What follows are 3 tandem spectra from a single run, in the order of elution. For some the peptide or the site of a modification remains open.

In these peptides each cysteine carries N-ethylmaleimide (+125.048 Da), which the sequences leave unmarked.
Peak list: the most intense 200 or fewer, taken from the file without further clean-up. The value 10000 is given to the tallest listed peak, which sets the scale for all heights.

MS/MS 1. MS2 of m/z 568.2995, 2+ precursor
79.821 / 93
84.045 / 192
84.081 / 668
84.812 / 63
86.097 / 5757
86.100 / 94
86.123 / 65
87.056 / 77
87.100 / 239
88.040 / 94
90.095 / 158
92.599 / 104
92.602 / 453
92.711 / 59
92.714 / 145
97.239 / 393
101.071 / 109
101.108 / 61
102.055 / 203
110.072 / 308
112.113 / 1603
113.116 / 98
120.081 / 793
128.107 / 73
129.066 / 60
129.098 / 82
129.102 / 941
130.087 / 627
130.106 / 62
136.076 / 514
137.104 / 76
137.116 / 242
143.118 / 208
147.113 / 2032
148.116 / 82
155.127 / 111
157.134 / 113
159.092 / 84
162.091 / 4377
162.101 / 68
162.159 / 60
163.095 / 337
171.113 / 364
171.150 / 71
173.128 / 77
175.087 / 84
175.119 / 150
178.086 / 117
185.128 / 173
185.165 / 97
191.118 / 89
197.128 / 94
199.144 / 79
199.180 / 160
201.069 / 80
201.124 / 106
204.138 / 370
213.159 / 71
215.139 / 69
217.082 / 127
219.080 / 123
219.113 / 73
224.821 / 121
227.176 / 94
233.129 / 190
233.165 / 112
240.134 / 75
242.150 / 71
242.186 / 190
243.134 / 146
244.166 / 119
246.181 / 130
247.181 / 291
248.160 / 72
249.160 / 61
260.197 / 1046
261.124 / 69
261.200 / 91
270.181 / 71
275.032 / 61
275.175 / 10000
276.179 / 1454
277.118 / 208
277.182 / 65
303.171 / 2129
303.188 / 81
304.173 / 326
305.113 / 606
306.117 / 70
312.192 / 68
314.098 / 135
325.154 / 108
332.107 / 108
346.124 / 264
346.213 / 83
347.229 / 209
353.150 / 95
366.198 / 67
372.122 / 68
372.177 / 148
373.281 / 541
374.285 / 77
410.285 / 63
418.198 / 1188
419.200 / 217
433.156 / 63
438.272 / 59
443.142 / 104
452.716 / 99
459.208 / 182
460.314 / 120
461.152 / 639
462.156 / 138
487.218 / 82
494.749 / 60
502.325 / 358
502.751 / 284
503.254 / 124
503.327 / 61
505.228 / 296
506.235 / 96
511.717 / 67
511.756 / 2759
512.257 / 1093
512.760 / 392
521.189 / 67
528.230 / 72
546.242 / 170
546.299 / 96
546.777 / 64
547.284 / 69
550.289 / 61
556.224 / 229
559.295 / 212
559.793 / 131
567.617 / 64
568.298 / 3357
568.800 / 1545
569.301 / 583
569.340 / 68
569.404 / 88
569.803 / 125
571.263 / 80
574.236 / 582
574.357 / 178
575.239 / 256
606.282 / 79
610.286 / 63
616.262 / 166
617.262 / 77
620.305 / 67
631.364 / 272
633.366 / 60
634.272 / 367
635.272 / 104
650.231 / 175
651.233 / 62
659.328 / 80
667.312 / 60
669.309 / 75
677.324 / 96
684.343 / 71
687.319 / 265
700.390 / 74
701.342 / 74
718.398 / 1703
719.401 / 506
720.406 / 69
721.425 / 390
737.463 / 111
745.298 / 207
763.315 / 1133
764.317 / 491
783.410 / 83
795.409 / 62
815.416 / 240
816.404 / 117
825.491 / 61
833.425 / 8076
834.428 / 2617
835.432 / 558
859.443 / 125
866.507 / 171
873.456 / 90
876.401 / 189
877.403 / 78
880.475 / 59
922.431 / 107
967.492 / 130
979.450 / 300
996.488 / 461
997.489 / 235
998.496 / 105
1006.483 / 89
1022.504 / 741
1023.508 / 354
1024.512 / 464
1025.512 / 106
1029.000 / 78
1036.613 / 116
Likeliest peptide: [Delta:H(2)C(2)]-IYDSEELLK
Reliability: 60%
Peak annotations: imm(E-H2O) 84.05, imm(K-NH3) 84.08, imm(L/I) 86.10, imm(D) 88.04, imm(K) 101.11, imm(E) 102.06, a1 112.11, a1 M+1 113.12, y1-H2O 129.10, y1-NH3 130.09, y1-H2O M+1 130.11, imm(Y) 136.08, y1 147.11, y1 M+1 148.12, internal LL-CO 199.18, internal EL-CO 215.14, internal SE 217.08, internal LL 227.18, y2-H2O 242.19, internal EL 243.13, y2 260.20, y2 M+1 261.20, a2 275.18, a2 M+1 276.18, a2 M+2 277.18, b2 303.17, b2 M+1 304.17, internal DSE-H2O 314.10, internal DSE 332.11, internal SEE 346.12, internal EEL 372.18, y3 373.28, y3 M+1 374.29, b3 418.20, b3 M+1 419.20, internal SEEL 459.21, internal DSEE 461.15, internal DSEE M+1 462.16, b4-H2O 487.22, y4 502.33, y4 M+1 503.33, b4 505.23, b4 M+1 506.24, precursor-H2O²⁺ 559.30, precursor-H2O²⁺ M+1 559.79, precursor²⁺ 568.30, precursor²⁺ M+1 568.80, precursor²⁺ M+2 569.30, precursor²⁺ M+3 569.80, b5-H2O 616.26, b5-H2O M+1 617.26, y5 631.36, b5 634.27, b5 M+1 635.27, y6-H2O 700.39, y6 718.40, y6 M+1 719.40, y6 M+2 720.41, b6-H2O 745.30, b6 763.32, b6 M+1 764.32, y7-H2O 815.42, y7-NH3 816.40, y7 833.43, y7 M+1 834.43, y7 M+2 835.43, b7 876.40, b7 M+1 877.40, y8 996.49, y8 M+1 997.49, y8 M+2 998.50

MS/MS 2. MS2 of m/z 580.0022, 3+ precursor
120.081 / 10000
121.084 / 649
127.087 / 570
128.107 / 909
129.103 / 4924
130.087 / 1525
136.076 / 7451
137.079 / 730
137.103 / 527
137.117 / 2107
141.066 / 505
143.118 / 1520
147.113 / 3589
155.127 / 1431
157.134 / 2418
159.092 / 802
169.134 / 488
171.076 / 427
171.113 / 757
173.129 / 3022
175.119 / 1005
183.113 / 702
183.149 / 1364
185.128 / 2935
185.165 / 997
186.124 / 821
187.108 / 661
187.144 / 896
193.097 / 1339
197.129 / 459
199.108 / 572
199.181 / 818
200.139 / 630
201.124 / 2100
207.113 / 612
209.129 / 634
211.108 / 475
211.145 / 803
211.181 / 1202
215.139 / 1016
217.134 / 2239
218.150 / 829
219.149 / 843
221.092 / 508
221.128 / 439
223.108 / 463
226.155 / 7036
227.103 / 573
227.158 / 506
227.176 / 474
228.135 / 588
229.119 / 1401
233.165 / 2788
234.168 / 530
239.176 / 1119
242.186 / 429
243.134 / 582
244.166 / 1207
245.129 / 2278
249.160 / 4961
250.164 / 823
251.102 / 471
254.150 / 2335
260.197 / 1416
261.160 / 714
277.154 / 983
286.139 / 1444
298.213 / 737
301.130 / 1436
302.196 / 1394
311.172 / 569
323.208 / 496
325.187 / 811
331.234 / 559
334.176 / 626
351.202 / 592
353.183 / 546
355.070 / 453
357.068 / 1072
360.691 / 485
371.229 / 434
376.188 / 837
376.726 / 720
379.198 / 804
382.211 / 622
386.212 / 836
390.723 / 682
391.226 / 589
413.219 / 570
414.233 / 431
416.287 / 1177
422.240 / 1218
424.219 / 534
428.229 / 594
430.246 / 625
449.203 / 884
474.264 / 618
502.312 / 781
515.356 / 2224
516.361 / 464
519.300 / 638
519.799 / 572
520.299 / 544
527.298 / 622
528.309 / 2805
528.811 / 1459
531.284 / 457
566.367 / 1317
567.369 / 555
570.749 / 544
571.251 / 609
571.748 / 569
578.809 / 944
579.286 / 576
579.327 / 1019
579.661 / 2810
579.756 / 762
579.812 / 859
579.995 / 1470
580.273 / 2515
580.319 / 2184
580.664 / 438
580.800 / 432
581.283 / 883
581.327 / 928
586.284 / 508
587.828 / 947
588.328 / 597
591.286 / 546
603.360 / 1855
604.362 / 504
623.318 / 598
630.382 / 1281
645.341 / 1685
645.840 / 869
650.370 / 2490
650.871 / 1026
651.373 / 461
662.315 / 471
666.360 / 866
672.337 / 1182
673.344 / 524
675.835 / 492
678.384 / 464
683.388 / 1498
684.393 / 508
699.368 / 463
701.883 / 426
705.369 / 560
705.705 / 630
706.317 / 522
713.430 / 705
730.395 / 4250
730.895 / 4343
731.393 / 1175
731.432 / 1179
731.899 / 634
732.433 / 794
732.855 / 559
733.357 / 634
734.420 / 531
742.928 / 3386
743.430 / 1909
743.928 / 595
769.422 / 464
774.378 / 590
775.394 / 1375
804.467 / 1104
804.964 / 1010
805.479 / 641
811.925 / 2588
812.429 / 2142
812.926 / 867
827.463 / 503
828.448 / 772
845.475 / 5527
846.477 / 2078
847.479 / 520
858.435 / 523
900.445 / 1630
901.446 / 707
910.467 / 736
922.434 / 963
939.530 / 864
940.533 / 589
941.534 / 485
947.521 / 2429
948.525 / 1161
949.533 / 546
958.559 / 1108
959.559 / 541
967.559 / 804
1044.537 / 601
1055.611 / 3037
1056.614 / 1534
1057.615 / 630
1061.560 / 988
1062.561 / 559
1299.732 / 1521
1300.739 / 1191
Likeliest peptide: [Delta:H(2)C(2)]-NLGKPFPLNTDVGVLK
Reliability: 85%
Peak annotations: imm(F) 120.08, imm(F) M+1 121.08, y1-H2O 129.10, y1-NH3 130.09, b1 141.07, y1 147.11, a2 226.16, a2 M+1 227.16, y2-H2O 242.19, b2 254.15, y2 260.20, b3 311.17, internal PLN 325.19, b7-NH3²⁺ 382.21, b7²⁺ 390.72, b7²⁺ M+1 391.23, y8-H2O²⁺ 414.23, y4 416.29, b4-NH3 422.24, internal GKPF 430.25, y5 515.36, y5 M+1 516.36, y10²⁺ 528.31, y10²⁺ M+1 528.81, y6 630.38, y12²⁺ 650.37, y12²⁺ M+1 650.87, y12²⁺ M+2 651.37, b6-NH3 666.36, b6 683.39, b6 M+1 684.39, b14-H2O²⁺ 730.90, b14-H2O²⁺ M+1 731.39, y7 731.43, b14-H2O²⁺ M+2 731.90, y7 M+1 732.43, y14-NH3²⁺ 734.42, y14²⁺ 742.93, y14²⁺ M+1 743.43, y14²⁺ M+2 743.93, y8-H2O 827.46, y8-NH3 828.45, y8 845.48, y8 M+1 846.48, y8 M+2 847.48, y9 958.56, y9 M+1 959.56, y10 1055.61, y10 M+1 1056.61, y10 M+2 1057.62, y12 1299.73, y12 M+1 1300.74

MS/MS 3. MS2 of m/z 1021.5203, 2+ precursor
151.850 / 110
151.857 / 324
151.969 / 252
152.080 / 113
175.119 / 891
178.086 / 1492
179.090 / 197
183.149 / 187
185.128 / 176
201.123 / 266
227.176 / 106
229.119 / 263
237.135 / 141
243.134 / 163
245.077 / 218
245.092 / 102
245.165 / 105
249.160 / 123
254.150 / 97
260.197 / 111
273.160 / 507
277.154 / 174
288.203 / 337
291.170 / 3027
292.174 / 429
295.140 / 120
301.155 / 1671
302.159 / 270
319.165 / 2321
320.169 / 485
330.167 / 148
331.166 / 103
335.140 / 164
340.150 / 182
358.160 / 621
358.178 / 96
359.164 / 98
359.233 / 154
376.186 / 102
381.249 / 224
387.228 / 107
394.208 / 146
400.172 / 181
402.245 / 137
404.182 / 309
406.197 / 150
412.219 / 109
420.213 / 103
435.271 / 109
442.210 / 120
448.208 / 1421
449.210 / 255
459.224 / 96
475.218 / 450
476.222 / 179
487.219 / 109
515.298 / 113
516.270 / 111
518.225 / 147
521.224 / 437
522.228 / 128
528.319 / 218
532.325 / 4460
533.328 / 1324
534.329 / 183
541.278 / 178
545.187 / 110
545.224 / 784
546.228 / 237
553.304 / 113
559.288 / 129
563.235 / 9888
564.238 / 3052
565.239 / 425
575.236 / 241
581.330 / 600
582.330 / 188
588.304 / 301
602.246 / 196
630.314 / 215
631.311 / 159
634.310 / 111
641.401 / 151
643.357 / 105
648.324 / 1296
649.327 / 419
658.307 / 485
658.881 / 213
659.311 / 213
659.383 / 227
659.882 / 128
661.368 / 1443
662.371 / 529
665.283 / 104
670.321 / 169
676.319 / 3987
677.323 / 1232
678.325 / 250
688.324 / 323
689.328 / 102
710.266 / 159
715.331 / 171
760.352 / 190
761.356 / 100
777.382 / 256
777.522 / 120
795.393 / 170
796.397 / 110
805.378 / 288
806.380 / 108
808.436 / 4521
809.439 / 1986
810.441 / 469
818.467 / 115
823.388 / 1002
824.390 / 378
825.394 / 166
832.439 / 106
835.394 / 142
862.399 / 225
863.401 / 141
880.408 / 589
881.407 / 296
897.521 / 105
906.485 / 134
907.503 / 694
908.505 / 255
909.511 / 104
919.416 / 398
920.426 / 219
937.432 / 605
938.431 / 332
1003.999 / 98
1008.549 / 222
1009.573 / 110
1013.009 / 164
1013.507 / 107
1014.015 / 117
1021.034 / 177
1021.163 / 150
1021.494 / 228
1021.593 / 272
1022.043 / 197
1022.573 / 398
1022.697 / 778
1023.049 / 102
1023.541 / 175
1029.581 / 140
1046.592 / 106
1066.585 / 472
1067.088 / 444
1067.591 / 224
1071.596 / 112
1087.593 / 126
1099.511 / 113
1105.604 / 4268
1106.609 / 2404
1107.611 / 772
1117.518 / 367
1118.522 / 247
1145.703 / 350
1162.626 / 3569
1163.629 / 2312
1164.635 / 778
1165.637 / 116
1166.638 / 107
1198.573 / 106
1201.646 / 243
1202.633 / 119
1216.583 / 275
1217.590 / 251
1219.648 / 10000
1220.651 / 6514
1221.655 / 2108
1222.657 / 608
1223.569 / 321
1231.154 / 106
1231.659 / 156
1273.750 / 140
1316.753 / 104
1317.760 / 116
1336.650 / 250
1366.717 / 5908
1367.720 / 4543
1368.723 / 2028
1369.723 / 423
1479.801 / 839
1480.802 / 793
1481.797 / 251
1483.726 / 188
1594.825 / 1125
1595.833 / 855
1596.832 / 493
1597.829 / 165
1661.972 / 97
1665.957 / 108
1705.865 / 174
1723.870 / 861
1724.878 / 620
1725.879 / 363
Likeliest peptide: [Acetyl]-YLEDLFGGPTVFEPFLR
Reliability: 80%
Peak annotations: y1 175.12, a1 178.09, a1 M+1 179.09, internal TV 201.12, internal DL 229.12, internal LE 243.13, internal ED 245.08, y2 288.20, a2 291.17, a2 M+1 292.17, b2-H2O 301.16, b2-H2O M+1 302.16, b2 319.17, b2 M+1 320.17, internal LED-H2O 340.15, internal LED 358.16, internal LED M+1 359.16, internal DLF 376.19, a3 420.21, y3 435.27, b3 448.21, b3 M+1 449.21, y4-NH3 515.30, y4 532.33, y4 M+1 533.33, y4 M+2 534.33, b4-H2O 545.22, b4-H2O M+1 546.23, y9²⁺ 553.30, b4 563.24, b4 M+1 564.24, b4 M+2 565.24, y5-H2O 643.36, a5 648.32, a5 M+1 649.33, b5-H2O 658.31, b5-H2O M+1 659.31, y5 661.37, y5 M+1 662.37, b5 676.32, b5 M+1 677.32, b5 M+2 678.33, a6 795.39, a6 M+1 796.40, b6-H2O 805.38, b6-H2O M+1 806.38, y6 808.44, y6 M+1 809.44, y6 M+2 810.44, b6 823.39, b6 M+1 824.39, b6 M+2 825.39, b7-H2O 862.40, b7-H2O M+1 863.40, b7 880.41, b7 M+1 881.41, y7 907.50, y7 M+1 908.51, y7 M+2 909.51, b8-H2O 919.42, b8-H2O M+1 920.43, b8 937.43, b8 M+1 938.43, y8 1008.55, precursor-NH3²⁺ 1013.01, precursor-NH3²⁺ M+1 1013.51, precursor-NH3²⁺ M+2 1014.02, y9-H2O 1087.59, y9 1105.60, y9 M+1 1106.61, y9 M+2 1107.61, b10-H2O 1117.52, b10-H2O M+1 1118.52, y10 1162.63, y10 M+1 1163.63, y10 M+2 1164.64, y10 M+3 1165.64, y11-H2O 1201.65, b11-H2O 1216.58, b11-H2O M+1 1217.59, y11 1219.65, y11 M+1 1220.65, y11 M+2 1221.66, y11 M+3 1222.66, y12 1366.72, y12 M+1 1367.72, y12 M+2 1368.72, y12 M+3 1369.72, y13 1479.80, y13 M+1 1480.80, y13 M+2 1481.80, y14 1594.83, y14 M+1 1595.83, y14 M+2 1596.83, y14 M+3 1597.83, y15-H2O 1705.87, y15 1723.87, y15 M+1 1724.88, y15 M+2 1725.88

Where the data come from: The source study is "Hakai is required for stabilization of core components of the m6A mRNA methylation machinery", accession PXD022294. Sample from Drosophila melanogaster. Conditions of this sample: strain: S2R+; material: cells; silac mix: Hakai knockdown (heavy) vs lacZ control knockdown (light), forward. The proteins were cleaved with trypsin. Spectra were acquired by HCD fragmentation; the instrument was Q Exactive Plus.